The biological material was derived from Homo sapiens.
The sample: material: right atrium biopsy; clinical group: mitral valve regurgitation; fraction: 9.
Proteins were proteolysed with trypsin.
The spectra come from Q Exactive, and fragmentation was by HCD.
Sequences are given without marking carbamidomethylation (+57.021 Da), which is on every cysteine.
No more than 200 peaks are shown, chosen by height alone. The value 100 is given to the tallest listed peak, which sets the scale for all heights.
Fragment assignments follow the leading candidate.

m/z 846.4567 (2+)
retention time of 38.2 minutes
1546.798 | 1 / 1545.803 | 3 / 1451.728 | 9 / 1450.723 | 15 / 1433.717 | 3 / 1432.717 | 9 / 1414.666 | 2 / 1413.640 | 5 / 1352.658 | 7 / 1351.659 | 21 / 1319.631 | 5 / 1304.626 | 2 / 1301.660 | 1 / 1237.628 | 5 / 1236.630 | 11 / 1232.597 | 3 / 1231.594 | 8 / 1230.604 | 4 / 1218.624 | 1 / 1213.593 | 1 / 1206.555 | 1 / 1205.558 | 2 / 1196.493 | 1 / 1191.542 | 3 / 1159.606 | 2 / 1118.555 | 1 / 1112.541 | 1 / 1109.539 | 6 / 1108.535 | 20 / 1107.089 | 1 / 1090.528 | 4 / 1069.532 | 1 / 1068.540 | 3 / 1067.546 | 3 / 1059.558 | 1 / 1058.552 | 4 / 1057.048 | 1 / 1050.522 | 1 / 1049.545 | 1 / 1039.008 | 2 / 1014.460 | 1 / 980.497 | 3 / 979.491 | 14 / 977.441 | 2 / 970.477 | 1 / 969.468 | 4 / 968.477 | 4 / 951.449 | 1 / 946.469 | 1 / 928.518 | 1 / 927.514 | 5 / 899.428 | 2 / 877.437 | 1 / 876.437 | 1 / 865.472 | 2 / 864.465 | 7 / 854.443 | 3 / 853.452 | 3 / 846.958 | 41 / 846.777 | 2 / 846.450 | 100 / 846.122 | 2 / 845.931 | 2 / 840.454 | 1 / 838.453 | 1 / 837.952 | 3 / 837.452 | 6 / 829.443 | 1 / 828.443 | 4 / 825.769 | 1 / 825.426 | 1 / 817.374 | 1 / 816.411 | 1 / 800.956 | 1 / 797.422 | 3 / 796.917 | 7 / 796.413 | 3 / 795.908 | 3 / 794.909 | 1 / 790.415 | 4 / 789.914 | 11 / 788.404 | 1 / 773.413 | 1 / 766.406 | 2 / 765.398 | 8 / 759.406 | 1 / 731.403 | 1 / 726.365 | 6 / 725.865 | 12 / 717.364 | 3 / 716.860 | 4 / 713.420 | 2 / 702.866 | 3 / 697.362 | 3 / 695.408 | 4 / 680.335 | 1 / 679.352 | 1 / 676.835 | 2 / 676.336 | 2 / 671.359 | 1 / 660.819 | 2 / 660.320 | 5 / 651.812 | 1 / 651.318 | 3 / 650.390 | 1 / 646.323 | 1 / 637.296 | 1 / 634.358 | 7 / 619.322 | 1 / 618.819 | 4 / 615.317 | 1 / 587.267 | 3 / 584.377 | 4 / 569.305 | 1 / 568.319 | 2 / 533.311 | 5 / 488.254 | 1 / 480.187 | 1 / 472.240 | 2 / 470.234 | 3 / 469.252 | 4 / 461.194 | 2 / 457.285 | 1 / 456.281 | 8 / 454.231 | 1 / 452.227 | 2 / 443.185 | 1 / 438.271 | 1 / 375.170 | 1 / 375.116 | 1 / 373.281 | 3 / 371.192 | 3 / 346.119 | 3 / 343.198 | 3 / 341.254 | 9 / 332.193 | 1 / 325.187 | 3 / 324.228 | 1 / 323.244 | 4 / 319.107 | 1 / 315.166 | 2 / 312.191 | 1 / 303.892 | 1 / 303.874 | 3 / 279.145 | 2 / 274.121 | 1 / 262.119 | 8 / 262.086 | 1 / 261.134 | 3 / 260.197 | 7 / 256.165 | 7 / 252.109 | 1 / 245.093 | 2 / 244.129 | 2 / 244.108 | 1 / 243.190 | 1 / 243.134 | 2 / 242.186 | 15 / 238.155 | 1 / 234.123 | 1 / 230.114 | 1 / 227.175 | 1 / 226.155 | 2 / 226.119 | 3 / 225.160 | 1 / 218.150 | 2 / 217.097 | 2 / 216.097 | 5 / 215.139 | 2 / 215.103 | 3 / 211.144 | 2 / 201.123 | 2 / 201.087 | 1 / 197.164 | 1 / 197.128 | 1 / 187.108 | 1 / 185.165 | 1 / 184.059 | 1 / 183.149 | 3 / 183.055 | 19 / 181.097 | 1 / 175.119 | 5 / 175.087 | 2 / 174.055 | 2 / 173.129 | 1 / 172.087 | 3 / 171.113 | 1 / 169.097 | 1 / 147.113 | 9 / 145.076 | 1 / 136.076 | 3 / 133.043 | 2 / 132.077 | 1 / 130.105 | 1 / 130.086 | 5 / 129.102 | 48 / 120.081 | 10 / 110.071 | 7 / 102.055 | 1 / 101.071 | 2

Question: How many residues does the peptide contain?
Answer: Length: 14 residues.

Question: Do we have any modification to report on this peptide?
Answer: None to report.

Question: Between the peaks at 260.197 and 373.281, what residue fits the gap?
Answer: Gap: 113.084 | Match: leucine or isoleucine (L/I) | Residue mass: 113.084

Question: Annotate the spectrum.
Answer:
147.113	y1 +K
260.197	y2 +I
373.281	y3 +L
533.311	y4 +C
634.358	y5 +T
765.398	y6 +M
864.465	y7 +V
979.491	y8 +D
1108.535	y9 +E
1236.630	y10 +K
618.819	y10 2+
1351.659	y11 +D
676.336	y11 2+
1450.723	y12 +V
725.865	y12 2+
789.914	y13 2+ +K
242.186	b2 +LK
341.254	b3 +V
456.281	b4 +D
584.377	b5 +K
713.420	b6 +E
828.443	b7 +D
927.514	b8 +V
1058.552	b9 +M
1159.606	b10 +T
1319.631	b11 +C
660.320	b11 2+
1432.717	b12 +L
716.860	b12 2+
1545.803	b13 +I
129.102	y1-H2O
130.086	y1-NH3
1090.528	y9-H2O
1218.624	y10-H2O
225.160	b2-NH3
323.244	b3-H2O
324.228	b3-NH3
438.271	b4-H2O
695.408	b6-H2O
651.318	b11-H2O 2+
837.452	precursor-H2O 2+
187.108	int(VD-CO)
215.103	int(VD)
227.175	int(LI)
244.129	int(DK)
262.086	int(TC)
274.121	int(CL)
343.198	int(KVD)
375.170	int(TCL)
472.240	int(VDKE)
488.254	int(TCLI)
102.055	immonium E
133.043	immonium C(cam)
130.105	y1-H2O isotope
243.190	b2 isotope
457.285	b4 isotope
619.322	y10 2+ isotope
660.819	b11 2+ isotope
676.835	y11 2+ isotope
717.364	b12 2+ isotope
726.365	y12 2+ isotope
766.406	y6 isotope
790.415	y13 2+ isotope
829.443	b7 isotope
837.952	precursor-H2O 2+ isotope
838.453	precursor-H2O 2+ 2nd isotope
865.472	y7 isotope
928.518	b8 isotope
980.497	y8 isotope
1059.558	b9 isotope
1109.539	y9 isotope
1237.628	y10 isotope
1352.658	y11 isotope
1433.717	b12 isotope
1451.728	y12 isotope
1546.798	b13 isotope

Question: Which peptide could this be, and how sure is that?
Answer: LKVDKEDVMTCLIK - very high

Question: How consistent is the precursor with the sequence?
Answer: That is an error of -0.5 ppm, since the calculated m/z is 846.4572.

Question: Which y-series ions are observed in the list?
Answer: y1, y2, y3, y4, y5, y6, y7, y8, y9, y10, y11, y12 and y13.